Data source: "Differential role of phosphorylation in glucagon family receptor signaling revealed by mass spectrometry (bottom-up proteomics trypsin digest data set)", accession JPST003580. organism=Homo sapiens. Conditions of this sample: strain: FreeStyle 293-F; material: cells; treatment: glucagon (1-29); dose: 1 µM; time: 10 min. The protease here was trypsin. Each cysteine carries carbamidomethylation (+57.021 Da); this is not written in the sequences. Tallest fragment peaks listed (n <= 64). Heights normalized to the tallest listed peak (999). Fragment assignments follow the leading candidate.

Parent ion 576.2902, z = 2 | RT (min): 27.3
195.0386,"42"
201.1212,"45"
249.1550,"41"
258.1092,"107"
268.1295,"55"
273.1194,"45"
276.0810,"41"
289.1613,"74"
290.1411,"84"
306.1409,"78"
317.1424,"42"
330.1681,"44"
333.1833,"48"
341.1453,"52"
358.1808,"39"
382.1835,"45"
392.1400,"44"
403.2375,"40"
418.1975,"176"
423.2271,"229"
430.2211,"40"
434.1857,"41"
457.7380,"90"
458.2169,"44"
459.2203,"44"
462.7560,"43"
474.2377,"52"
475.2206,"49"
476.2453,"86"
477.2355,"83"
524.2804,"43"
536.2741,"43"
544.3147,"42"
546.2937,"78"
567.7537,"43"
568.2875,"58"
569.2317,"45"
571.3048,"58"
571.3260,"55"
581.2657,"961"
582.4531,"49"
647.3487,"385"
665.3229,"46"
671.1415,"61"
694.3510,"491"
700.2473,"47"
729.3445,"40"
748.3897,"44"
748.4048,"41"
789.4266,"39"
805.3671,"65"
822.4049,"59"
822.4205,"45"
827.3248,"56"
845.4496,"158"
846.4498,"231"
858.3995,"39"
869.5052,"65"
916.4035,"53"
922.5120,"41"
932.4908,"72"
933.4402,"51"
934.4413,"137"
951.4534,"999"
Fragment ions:
951.4534  y7
581.2657  y4
694.3510  y5
418.1975  y3
934.4413  y7-NH3
258.1092  int(EQ)
290.1411  y2
805.3671  y6-NH3
822.4049  y6
571.3048  b5
933.4402  y7-H2O
273.1194  y2-NH3
201.1212  b2
458.2169  b4
330.1681  b3
Best match: TVEQIYQDR
Probability: 99%
Other candidates: none
Elemental formula: C49H78N14O18
Bond coverage: 6 of 8
Cleavage: one end was not made by the enzyme